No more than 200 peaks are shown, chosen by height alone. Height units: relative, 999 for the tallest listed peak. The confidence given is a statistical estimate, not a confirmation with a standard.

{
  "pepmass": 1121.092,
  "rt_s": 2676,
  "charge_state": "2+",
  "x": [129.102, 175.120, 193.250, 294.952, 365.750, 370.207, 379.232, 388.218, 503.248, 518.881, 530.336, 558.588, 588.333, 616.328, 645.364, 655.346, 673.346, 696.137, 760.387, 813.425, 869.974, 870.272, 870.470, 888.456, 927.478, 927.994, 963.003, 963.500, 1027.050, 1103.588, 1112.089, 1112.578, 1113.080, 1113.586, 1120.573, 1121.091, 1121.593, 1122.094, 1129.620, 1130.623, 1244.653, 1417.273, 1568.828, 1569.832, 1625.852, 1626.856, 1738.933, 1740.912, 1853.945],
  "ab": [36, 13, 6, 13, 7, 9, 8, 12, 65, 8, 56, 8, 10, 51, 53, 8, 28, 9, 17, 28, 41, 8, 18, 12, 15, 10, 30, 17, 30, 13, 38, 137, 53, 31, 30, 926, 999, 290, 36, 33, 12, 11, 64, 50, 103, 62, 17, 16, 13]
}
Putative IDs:
1) STKADIGPNLDQLKDDEILR (confidence 99%)
Explained intensity: 93%
Protein: DNA excision repair protein ERCC-6-like (ERCC6L, Q2NKX8)
Taxon: Homo sapiens
Neutral mass: 2240.169 Da
Stretches of unproven order: S1-T2, P8-L10, Q12-K14, E17-L19
Peak annotations:
m/z 1121.593: precursor++ iso1
m/z 1121.091: precursor++
m/z 1122.094: precursor++ iso2
m/z 1112.578: b11
m/z 1625.852: y14
m/z 503.248: b5
m/z 1568.828: y13
m/z 1626.856: y14 iso1
m/z 530.336: y4
m/z 645.364: y5
m/z 616.328: b6
m/z 1569.832: y13 iso1
m/z 869.974: y15++
m/z 1112.089: precursor-H2O++
m/z 1129.620: y9
m/z 1130.623: y9 iso1
m/z 1113.586: b11 iso1
m/z 1027.050: y18++
m/z 963.003: y17++
m/z 673.346: b7
m/z 813.425: y14++
m/z 870.470: y15++ iso1
m/z 760.387: y6
m/z 1738.933: y15
m/z 963.500: y17++ iso1
m/z 927.478: y16++
m/z 1853.945: y16
m/z 175.120: y1
m/z 388.218: b4
m/z 1244.653: y10
m/z 588.333: a6
m/z 370.207: b4-H2O
m/z 655.346: b7-H2O

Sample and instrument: Sample source (organism): Homo sapiens. Cleaved with trypsin. Fragmentation method: HCD.